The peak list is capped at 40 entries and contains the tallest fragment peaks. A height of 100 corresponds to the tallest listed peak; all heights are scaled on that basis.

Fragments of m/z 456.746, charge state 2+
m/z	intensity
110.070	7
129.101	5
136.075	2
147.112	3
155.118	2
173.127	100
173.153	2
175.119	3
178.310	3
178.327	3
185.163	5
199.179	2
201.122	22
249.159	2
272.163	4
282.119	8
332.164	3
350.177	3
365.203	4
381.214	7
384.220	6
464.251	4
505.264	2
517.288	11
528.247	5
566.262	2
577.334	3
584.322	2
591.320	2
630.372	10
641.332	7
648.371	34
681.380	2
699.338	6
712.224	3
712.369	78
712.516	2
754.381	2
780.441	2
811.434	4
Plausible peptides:
* TVALM(+15.99)FSK, probability 99%
Formula: C41H69N9O12S
Calculated mass: 911.4786 Da
Intensity explained: 74%
Bond coverage: 6 of 7
Observed mass: 911.477 Da
Residues whose order the peaks leave open: F6-S7
Assignments:
110.070	7	?
129.101	5	y1-H2O
136.075	2	?
147.112	3	y1
155.118	2	?
173.127	100	a2
173.153	2	?
175.119	3	?
178.310	3	?
178.327	3	?
185.163	5	?
199.179	2	?
201.122	22	b2
249.159	2	?
272.163	4	b3
282.119	8	?
332.164	3	ALM(+15.99) internal
350.177	3	?
365.203	4	?
381.214	7	y3
384.220	6	?
464.251	4	y4-CH4SO
505.264	2	?
517.288	11	?
528.247	5	y4
566.262	2	?
577.334	3	y5-CH4SO
584.322	2	?
591.320	2	?
630.372	10	?
641.332	7	y5
648.371	34	y6-CH4SO
681.380	2	?
699.338	6	?
712.224	3	?
712.369	78	y6
712.516	2	?
754.381	2	?
780.441	2	?
811.434	4	y7

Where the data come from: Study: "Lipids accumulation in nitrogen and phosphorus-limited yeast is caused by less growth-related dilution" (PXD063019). The study covers Yarrowia lipolytica and Rhodotorula toruloides. Experimental condition: strain: IFO0880; material: cells; method: label-free data-dependent acquisition, Orbitrap Fusion Lumos. Proteins were subjected to digestion with trypsin. Which fragmentation method? HCD.